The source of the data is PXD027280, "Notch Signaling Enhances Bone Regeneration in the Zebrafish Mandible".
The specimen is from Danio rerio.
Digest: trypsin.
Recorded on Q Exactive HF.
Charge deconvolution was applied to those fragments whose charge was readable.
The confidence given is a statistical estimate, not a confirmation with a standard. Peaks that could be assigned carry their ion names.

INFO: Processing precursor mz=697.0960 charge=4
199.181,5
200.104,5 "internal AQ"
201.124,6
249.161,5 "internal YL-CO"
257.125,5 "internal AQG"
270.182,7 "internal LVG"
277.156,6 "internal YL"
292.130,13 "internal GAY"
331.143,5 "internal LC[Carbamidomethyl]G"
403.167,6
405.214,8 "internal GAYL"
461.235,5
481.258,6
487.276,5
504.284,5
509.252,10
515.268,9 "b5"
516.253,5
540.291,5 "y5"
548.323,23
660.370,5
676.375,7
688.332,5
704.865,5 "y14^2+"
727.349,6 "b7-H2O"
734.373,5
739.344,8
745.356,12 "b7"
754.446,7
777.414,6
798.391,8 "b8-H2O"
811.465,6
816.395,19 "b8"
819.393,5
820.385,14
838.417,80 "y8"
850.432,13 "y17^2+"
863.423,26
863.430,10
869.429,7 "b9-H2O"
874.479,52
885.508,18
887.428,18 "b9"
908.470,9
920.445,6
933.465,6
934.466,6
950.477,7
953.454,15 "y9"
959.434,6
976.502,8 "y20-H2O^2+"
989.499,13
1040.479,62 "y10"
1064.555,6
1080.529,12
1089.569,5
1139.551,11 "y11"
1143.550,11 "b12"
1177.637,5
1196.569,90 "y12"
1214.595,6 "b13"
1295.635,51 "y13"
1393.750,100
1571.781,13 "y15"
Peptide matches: {"ALC[Carbamidomethyl]GLTEAAAQGAYLVGVSDPNSHAGQK": "99%"}
Chemical formula: C118H189N35O41S | Theoretical neutral mass: 2784.3501 Da | Matched intensity: 54% | Bond coverage: 15 of 27 | Organism: Danio rerio | Precursor neutral mass: 2784.355 Da | Stretches of unproven order: A1-L5, T6-E7, A10-Q11, P21-S23, H24-K28